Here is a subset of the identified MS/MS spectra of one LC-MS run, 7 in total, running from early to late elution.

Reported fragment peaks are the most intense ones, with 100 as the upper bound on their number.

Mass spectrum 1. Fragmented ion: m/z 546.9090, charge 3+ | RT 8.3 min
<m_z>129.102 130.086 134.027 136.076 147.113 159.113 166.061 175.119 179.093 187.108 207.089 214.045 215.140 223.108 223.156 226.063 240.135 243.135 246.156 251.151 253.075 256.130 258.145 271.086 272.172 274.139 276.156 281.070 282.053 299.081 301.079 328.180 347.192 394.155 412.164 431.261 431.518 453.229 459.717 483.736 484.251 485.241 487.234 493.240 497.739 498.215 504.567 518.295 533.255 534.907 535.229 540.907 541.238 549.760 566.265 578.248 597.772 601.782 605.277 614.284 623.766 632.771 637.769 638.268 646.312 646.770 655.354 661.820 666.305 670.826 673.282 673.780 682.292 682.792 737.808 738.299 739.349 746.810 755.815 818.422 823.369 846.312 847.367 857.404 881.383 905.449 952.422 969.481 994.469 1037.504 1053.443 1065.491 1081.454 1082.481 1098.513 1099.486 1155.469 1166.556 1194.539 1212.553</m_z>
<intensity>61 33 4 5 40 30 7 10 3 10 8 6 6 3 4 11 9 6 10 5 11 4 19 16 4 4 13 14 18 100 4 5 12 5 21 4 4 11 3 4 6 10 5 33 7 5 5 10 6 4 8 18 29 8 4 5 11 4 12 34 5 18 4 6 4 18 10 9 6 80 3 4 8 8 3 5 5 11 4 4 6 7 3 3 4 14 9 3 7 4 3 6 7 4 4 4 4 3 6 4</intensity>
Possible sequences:
* C[+58.0055]HLEEAEREHAEK, probability 0.90
Organism: Mus musculus; Observed mass: 1637.705 Da
What each peak is: 299.081 -> b2, 670.826 -> y11(2+), 129.102 -> y1-18, 147.113 -> y1, 614.284 -> y10(2+), 130.086 -> y1-17, 493.240 -> y12(3+), 541.238 -> precursor-17(3+), 412.164 -> b3, 258.145 -> y2-18, 540.907 -> precursor-18(3+), 646.770 -> b10(2+), 271.086 -> a2, 281.070 -> b2-18, 276.156 -> y2, 605.277 -> y10-18(2+), 347.192 -> y3, 746.810 -> b12(2+), 485.241 -> y8(2+), 661.820 -> y11-18(2+), 549.760 -> y9(2+), 682.792 -> b11(2+) iso1, 682.292 -> b11(2+), 243.135 -> internal-LE, 484.251 -> y4, 215.140 -> internal-LE-28, 394.155 -> b3-18, 739.349 -> y12(2+), 738.299 -> b12-17(2+), 251.151 -> internal-HL, 673.780 -> b11-17(2+), 1155.469 -> b9, 1098.513 -> y9, 223.156 -> internal-HL-28, 637.769 -> b10-18(2+), 134.027 -> a1, 737.808 -> b12-18(2+), 969.481 -> y8, 673.282 -> b11-18(2+)

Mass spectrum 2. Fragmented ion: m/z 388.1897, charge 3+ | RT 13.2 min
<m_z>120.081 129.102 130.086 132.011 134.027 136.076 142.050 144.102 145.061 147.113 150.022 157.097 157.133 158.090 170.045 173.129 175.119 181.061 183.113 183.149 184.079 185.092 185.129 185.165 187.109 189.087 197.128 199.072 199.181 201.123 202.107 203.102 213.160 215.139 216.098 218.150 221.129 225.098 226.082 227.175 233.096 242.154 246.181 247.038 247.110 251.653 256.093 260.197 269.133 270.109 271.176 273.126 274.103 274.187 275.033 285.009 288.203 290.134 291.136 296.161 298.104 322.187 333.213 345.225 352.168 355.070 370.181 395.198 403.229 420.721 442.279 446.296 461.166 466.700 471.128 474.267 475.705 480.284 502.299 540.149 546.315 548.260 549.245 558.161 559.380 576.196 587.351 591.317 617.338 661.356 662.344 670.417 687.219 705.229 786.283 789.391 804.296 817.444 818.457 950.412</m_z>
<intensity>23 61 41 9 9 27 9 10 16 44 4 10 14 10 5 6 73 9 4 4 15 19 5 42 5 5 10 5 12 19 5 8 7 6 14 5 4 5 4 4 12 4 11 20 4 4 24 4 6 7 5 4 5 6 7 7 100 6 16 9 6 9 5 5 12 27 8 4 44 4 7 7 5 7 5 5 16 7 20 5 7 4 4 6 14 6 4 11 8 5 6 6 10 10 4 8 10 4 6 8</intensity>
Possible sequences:
* LVC[+58.0055]GDHSFVK, probability 0.90
Observed mass: 1161.547 Da
What each peak is: 129.102 -> y1-18, 147.113 -> y1, 185.165 -> a2, 130.086 -> y1-17, 120.081 -> imm F, 475.705 -> y8(2+), 246.181 -> y2, 197.128 -> y3(2+), 789.391 -> y7, 950.412 -> y8, 617.338 -> y5, 213.160 -> b2, 480.284 -> y4, 466.700 -> y8-18(2+), 395.198 -> y7(2+)

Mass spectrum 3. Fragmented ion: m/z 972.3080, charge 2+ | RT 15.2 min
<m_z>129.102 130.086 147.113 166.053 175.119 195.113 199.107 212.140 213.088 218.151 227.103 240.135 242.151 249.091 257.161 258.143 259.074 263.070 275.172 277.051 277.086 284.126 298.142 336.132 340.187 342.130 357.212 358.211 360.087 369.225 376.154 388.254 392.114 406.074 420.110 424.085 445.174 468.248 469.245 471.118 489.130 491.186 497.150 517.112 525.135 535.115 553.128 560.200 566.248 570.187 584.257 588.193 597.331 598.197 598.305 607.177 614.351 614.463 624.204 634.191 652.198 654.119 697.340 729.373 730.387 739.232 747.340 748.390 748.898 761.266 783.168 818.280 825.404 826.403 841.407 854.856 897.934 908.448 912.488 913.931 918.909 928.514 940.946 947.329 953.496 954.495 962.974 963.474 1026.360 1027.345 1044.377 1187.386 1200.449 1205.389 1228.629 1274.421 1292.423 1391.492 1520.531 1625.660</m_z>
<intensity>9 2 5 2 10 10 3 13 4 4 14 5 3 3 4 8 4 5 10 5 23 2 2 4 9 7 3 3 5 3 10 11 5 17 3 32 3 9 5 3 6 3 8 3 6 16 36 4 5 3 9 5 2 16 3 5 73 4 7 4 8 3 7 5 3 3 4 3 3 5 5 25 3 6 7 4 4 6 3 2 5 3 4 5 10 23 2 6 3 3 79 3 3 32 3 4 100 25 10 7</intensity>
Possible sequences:
* C[+58.0055]DM[+15.9949]EVSC[+58.0055]PEGYTC[+58.0055]C[+58.0055]R, probability 0.90
Organism: Mus musculus; Observed mass: 1942.601 Da
What each peak is: 1292.423 -> y10, 1044.377 -> y8, 553.128 -> b4, 1205.389 -> y9, 424.085 -> b3, 1391.492 -> y11, 818.280 -> y6, 277.086 -> internal-M[+15.9949]E, 406.074 -> b3-18, 598.197 -> y4, 535.115 -> b4-18, 227.103 -> internal-PE, 1520.531 -> y12, 175.119 -> y1, 376.154 -> internal-M[+15.9949]EV, 652.198 -> b5, 497.150 -> y3, 624.204 -> a5, 489.130 -> b4-64, 525.135 -> a4, 263.070 -> internal-DM[+15.9949], 392.114 -> internal-DM[+15.9949]E, 360.087 -> b3-64, 761.266 -> y5, 277.051 -> b2, 947.329 -> y7, 1274.421 -> y10-18, 634.191 -> b5-18, 336.132 -> y2, 259.074 -> internal-C[+58.0055]P, 445.174 -> internal-VSC[+58.0055]P, 1026.360 -> y8-18, 199.107 -> internal-PE-28, 1027.345 -> y8-17, 739.232 -> b6, 1187.386 -> y9-18, 249.091 -> internal-M[+15.9949]E-28, 284.126 -> internal-PEG

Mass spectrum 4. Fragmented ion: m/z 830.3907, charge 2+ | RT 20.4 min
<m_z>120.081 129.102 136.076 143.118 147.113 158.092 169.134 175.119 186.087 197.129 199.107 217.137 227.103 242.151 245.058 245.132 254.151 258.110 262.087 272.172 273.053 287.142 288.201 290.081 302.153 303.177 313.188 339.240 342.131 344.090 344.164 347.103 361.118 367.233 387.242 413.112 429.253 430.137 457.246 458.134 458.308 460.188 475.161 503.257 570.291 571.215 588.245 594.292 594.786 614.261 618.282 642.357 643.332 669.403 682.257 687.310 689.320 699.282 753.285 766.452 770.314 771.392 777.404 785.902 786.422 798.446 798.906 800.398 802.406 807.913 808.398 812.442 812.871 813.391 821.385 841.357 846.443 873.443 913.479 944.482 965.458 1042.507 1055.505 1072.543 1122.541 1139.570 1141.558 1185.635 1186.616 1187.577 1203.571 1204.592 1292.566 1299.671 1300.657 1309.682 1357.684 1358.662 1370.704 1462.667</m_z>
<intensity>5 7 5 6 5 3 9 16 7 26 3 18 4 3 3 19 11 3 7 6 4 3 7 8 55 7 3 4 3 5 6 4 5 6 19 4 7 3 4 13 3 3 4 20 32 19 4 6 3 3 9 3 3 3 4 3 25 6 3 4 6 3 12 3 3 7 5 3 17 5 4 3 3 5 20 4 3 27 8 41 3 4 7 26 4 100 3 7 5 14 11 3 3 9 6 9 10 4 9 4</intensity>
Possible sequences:
* QC[+58.0055]ANLQAAIADAEQR, probability 0.90
Observed mass: 1658.767 Da
What each peak is: 944.482 -> y9, 873.443 -> y8, 1072.543 -> y10, 689.320 -> y6, 821.385 -> precursor-18(2+), 503.257 -> y4, 571.215 -> b5-17, 802.406 -> y7, 175.119 -> y1, 458.134 -> b4-17, 618.282 -> y5, 1299.671 -> y12, 1370.704 -> y13, 290.081 -> b2, 262.087 -> a2, 303.177 -> y2, 1055.505 -> y10-17, 770.314 -> b7-17, 699.282 -> b6-17, 344.090 -> b3-17, 361.118 -> b3, 841.357 -> b8-17, 475.161 -> b4, 1042.507 -> b10, 588.245 -> b5, 273.053 -> b2-17, 347.103 -> internal-C[+58.0055]AN, 313.188 -> internal-LQA, 460.188 -> internal-C[+58.0055]ANL, 258.110 -> internal-ADA, 158.092 -> y1-17

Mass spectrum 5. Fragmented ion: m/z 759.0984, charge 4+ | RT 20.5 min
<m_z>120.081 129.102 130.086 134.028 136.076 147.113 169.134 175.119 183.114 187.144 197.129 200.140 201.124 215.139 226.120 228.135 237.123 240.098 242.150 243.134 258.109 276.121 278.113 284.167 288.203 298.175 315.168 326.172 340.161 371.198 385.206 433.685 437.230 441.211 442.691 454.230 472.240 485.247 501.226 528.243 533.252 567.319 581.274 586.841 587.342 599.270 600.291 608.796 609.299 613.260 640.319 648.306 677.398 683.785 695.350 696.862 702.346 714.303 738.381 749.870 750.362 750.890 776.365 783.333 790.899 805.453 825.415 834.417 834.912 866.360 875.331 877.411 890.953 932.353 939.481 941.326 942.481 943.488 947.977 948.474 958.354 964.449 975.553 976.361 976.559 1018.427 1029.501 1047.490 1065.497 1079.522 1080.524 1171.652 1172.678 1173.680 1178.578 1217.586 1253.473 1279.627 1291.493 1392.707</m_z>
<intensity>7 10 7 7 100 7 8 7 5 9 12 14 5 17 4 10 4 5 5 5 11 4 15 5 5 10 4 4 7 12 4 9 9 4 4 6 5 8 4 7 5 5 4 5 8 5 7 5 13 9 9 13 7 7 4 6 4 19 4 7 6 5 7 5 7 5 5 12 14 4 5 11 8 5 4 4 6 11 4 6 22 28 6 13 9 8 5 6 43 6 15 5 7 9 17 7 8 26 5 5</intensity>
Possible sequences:
* TPQNSADC[+58.0055]TYNLSSTLTLTSTQYNSHK, probability 0.90
Observed mass: 3032.364 Da
What each peak is: 136.076 -> imm Y, 1065.497 -> y9, 964.449 -> y8, 1279.627 -> y11, 958.354 -> b9-18, 714.303 -> b7, 215.139 -> internal-TL, 1178.578 -> y10, 278.113 -> internal-YN, 834.912 -> y15(2+) iso1, 200.140 -> internal-NL-28, 976.361 -> b9, 648.306 -> y5, 197.129 -> internal-TL-18, 371.198 -> y3, 834.417 -> y15(2+), 877.411 -> y7, 129.102 -> y1-18, 228.135 -> internal-NL, 640.319 -> y11(2+), 187.144 -> internal-TL-28, 613.260 -> internal-PQNSAD, 485.247 -> y4, 1253.473 -> b11, 890.953 -> y16(2+), 130.086 -> y1-17, 790.899 -> y14(2+), 147.113 -> y1, 776.365 -> y6, 528.243 -> b5, 340.161 -> internal-PQN, 948.474 -> y17(2+) iso1, 1047.490 -> y9-18, 696.862 -> y12(2+), 599.270 -> b6, 201.124 -> internal-LS, 1392.707 -> y12, 825.415 -> y15-18(2+), 875.331 -> b8, 183.114 -> internal-LS-18, 1029.501 -> y18(2+), 533.252 -> y9(2+), 284.167 -> y2, 581.274 -> b6-18, 947.977 -> y17(2+), 939.481 -> y17-17(2+), 315.168 -> internal-NLS, 441.211 -> b4, 226.120 -> internal-PQ, 738.381 -> y13-18(2+)

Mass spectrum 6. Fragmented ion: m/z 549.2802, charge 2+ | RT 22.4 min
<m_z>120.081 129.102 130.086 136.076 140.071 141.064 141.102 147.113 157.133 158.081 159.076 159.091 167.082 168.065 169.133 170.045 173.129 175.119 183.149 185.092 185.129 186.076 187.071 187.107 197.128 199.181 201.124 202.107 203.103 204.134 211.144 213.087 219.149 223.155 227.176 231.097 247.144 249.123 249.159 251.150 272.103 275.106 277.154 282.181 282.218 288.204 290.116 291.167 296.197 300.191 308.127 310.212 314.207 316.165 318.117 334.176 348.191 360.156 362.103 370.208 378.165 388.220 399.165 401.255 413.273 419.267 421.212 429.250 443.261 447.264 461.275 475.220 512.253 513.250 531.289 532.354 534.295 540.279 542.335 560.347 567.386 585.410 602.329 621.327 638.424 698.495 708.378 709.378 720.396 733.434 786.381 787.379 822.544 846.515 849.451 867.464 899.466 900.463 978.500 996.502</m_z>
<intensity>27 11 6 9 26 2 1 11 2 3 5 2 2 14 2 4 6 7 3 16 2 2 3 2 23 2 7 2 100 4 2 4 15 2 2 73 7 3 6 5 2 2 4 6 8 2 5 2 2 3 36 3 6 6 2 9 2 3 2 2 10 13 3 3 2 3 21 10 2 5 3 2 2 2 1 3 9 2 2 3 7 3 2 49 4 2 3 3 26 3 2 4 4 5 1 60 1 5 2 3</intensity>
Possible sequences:
* TEFVSLLC[+58.0055]K, probability 0.90
Organism: Mus musculus; Observed mass: 1096.546 Da
What each peak is: 203.103 -> a2, 231.097 -> b2, 867.464 -> y7, 621.327 -> y5, 308.127 -> y2, 120.081 -> imm F, 720.396 -> y6, 421.212 -> y3, 219.149 -> internal-FV-28, 147.113 -> y1, 129.102 -> y1-18, 378.165 -> b3, 534.295 -> y4, 334.176 -> internal-FVS, 201.124 -> internal-SL, 247.144 -> internal-FV, 173.129 -> internal-SL-28, 316.165 -> internal-FVS-18, 314.207 -> internal-SLL, 282.181 -> internal-VSL-18, 130.086 -> y1-17, 290.116 -> y2-18, 213.087 -> b2-18, 996.502 -> y8, 300.191 -> internal-VSL, 360.156 -> b3-18, 199.181 -> internal-LL-28, 540.279 -> precursor-18(2+), 413.273 -> internal-VSLL, 227.176 -> internal-LL, 187.107 -> internal-VS, 978.500 -> y8-18, 475.220 -> internal-SLLC[+58.0055], 296.197 -> internal-SLL-18, 275.106 -> internal-LC[+58.0055], 849.451 -> y7-18

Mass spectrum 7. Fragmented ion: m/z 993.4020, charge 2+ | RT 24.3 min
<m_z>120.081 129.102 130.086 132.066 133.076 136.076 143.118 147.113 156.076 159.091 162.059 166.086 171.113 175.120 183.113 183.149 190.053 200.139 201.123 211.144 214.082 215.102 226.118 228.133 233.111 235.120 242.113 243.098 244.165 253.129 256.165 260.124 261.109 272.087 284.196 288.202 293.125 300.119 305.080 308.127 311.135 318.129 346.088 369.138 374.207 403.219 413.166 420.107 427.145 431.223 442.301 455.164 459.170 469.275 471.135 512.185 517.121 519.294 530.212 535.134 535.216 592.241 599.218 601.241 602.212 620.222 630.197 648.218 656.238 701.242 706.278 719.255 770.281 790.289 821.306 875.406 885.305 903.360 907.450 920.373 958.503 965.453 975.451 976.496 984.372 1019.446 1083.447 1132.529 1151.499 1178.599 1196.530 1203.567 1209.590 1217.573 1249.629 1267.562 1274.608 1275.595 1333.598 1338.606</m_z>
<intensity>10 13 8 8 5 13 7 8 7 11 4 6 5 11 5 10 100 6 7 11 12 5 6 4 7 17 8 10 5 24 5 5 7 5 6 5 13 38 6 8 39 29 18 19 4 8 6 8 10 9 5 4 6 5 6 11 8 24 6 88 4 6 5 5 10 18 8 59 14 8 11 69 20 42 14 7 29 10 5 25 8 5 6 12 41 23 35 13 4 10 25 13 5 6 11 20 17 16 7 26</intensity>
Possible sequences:
* [+42.0106]-M[+15.9949]DDDIAALVVDNGSGM[+15.9949]C[+58.0055]K, probability 0.90
Organism: Mus musculus; Observed mass: 1984.789 Da
What each peak is: 190.053 -> b1, 535.134 -> b4, 719.255 -> b6, 648.218 -> b5, 790.289 -> b7, 984.372 -> y9, 1083.447 -> y10, 885.305 -> y8, 1338.606 -> y13, 920.373 -> y9-64, 1196.530 -> y11, 1019.446 -> y10-64, 1267.562 -> y12, 770.281 -> y7, 620.222 -> a5, 346.088 -> internal-DDD, 1274.608 -> y13-64, 821.306 -> y8-64, 656.238 -> y6, 129.102 -> y1-18, 1203.567 -> y12-64, 1132.529 -> y11-64, 512.185 -> y4, 706.278 -> y7-64, 701.242 -> b6-18, 147.113 -> y1, 517.121 -> b4-18, 308.127 -> y2, 420.107 -> b3, 130.086 -> y1-17, 305.080 -> b2, 471.135 -> b4-64, 592.241 -> y6-64, 459.170 -> internal-DDDI, 284.196 -> internal-ALV, 215.102 -> internal-VD, 256.165 -> internal-IAA, 599.218 -> y5, 162.059 -> a1, 535.216 -> y5-64, 455.164 -> y3

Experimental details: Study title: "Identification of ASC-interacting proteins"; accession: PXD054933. The sample originates from Mus musculus. Experimental condition: material: bone marrow-derived macrophages; genotype: wild type; treatment: LPS plus ATP; dose: LPS 500 ng/mL, ATP 5 mM; extract: anti-ASC immunoprecipitation. Proteins were proteolysed with trypsin. Spectra were acquired by HCD fragmentation; the instrument was Q Exactive HF.